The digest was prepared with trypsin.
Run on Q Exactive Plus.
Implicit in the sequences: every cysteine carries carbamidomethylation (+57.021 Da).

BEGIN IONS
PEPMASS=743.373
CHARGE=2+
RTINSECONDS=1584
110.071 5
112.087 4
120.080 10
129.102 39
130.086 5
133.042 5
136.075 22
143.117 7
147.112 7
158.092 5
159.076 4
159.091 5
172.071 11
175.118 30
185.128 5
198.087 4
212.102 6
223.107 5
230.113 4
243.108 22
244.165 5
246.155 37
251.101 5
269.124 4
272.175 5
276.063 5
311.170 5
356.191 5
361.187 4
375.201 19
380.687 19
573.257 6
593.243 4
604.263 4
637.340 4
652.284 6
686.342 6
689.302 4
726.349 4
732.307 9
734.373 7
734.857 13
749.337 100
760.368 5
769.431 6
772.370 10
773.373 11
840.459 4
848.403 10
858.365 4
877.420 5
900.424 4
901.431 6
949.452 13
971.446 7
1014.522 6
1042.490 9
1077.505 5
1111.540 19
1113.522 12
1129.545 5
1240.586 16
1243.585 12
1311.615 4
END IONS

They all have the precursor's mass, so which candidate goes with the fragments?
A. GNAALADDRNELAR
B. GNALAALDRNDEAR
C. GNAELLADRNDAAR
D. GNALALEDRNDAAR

B

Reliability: firm, 99%
Fragment matches: 246.16 -> y_2; 175.12 -> y_1; 243.11 -> b_3; 1111.54 -> b_11; 375.20 -> y_3; 1240.59 -> b_12; 734.86 -> parent-NH3^2; 1113.52 -> y_10-NH3; 172.07 -> b_2; 1042.49 -> y_9-NH3; 971.45 -> y_8-NH3; 734.37 -> parent-H2O^2; 356.19 -> b_4; 158.09 -> y_1-NH3; 760.37 -> y_6; 1311.62 -> b_13; 604.26 -> y_5; 858.37 -> y_7-NH3; 112.09 -> Imm-R-NH3